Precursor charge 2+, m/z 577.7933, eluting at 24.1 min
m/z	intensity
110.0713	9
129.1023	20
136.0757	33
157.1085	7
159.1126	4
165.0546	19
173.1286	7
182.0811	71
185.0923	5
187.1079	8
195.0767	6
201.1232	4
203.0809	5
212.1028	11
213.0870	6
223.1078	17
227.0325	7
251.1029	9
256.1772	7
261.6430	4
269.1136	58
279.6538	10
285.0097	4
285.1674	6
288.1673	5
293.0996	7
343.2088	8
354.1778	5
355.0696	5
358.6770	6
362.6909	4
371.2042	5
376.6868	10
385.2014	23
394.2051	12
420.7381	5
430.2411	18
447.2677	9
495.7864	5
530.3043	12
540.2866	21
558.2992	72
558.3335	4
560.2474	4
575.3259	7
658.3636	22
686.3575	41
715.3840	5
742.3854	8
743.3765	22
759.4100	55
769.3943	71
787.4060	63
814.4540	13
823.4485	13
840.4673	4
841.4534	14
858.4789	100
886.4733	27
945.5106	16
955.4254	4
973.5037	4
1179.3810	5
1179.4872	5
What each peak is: y1 (182.0811), y2 (269.1136), b2 (256.1772), b3 (343.2088), b4 (430.2411), b5 (558.2992), b5++ (279.6538), b6 (686.3575), b7 (787.4060), b7++ (394.2051), b8 (886.4733), b9 (973.5037), y2-H2O (251.1029), b5-H2O (540.2866), b7-H2O (769.3943), b7-H2O++ (385.2014), a5 (530.3043), a6 (658.3636), a7 (759.4100), a8 (858.4789), a9 (945.5106), internal-VS-CO (159.1126), internal-TV-CO (173.1286), internal-VS (187.1079), internal-TV (201.1232), imm. Y (136.0757)
Sequences that fit: {"RVSSQQTVSY": "confident"}
Formula: C48H79N15O18; Calculated mass: 1153.5728 Da; Matched intensity: 72%; Cleavages seen: 8 of 9; Source protein: Serine/threonine-protein kinase WNK1 (WNK1, Q9H4A3); Taxon: Homo sapiens; Neutral mass: 1153.572 Da

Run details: Derived from Homo sapiens. Undigested sample; no protease applied. Which instrument? orbitrap.